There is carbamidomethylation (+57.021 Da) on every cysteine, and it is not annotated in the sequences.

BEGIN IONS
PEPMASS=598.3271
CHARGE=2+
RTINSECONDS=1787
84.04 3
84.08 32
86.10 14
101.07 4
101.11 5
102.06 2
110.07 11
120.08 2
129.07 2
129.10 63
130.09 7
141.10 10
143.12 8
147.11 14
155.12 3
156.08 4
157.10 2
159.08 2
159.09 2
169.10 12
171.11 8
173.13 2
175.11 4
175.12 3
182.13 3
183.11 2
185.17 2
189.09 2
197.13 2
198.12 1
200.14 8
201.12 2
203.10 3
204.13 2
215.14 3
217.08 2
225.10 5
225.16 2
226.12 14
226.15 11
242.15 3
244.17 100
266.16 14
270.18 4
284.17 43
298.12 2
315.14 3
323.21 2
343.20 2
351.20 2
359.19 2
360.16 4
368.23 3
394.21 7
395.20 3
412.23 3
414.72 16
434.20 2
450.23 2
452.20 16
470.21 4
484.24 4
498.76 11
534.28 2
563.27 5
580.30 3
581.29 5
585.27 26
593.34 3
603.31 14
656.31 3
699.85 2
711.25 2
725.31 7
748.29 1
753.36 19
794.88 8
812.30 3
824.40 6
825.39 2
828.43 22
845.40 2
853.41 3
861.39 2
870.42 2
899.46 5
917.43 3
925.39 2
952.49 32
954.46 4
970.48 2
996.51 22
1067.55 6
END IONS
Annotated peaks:
ion	m/z
y2+	244.17
y1-H2O+	129.10
immonium K-NH3	84.08
b9+	952.49
int(PQPFD)	585.27
y7+	828.43
y9+	996.51
y7++	414.72
y5+	603.31
y1+	147.11
y9++	498.76
y2-H2O+	226.15
b2+	200.14
y1-NH3+	130.09
y10+	1067.55
a1+	101.11
y8+	899.46
immonium Q	101.07
int(PFD)	360.16
b2-H2O+	182.13
b6+	593.34
immonium Q-NH3	84.04
b4+	368.23
y3+	359.19
b2-NH3+	183.11
y8++	450.23
immonium F	120.08
b4-NH3+	351.20
y10++	534.28
Proposed sequence: KAPAPQPFDPK
Confidence in the match: 99%
Next best: none found
PTMs: none
Molecular formula: C56H86N14O15
Explained intensity: 57%
Bonds covered: 8 of 10

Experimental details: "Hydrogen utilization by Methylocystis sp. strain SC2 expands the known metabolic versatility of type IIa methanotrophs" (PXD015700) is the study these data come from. The sample was obtained from Methylocystis hydrogenophila. Conditions of this sample: strain: SC2; material: cells. Proteins were subjected to digestion with trypsin. Note that the instrument was Q Exactive.